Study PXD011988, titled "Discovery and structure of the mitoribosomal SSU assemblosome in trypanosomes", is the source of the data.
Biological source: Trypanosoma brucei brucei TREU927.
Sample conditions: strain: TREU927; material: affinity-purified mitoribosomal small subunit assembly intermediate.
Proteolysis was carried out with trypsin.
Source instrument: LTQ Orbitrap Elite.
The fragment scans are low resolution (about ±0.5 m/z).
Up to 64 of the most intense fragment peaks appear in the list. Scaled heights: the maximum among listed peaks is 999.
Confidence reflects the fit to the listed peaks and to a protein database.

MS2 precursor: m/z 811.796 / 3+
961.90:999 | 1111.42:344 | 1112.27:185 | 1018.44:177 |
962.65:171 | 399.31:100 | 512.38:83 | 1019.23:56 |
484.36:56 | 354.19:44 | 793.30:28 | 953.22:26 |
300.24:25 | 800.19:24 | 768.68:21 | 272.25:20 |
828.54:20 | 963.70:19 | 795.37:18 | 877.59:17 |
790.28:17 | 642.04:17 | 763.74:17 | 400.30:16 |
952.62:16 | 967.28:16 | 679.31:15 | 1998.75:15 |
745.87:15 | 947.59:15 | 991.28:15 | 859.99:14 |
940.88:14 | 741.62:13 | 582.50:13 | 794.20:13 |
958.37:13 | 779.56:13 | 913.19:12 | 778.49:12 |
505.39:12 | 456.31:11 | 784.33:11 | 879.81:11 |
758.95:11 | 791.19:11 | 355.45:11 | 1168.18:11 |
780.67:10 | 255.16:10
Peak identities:
961.90: y18++
1018.44: y19++ +I
1111.42: y20++ +W
399.31: b3 +VLW
512.38: b4 +I
484.36: a4
400.30: b3 13C
Peptide call: VLWIPAVAVIELLHTGNLTSMR
Certainty: probable, 90%
Theoretical neutral mass: 2432.3614 Da
Protein: SAM-dependent MTase RsmB/NOP-type domain-containing protein (Tb11.01.8230, Q381D3)
Stretches of unproven order: V1-L2, P5-R22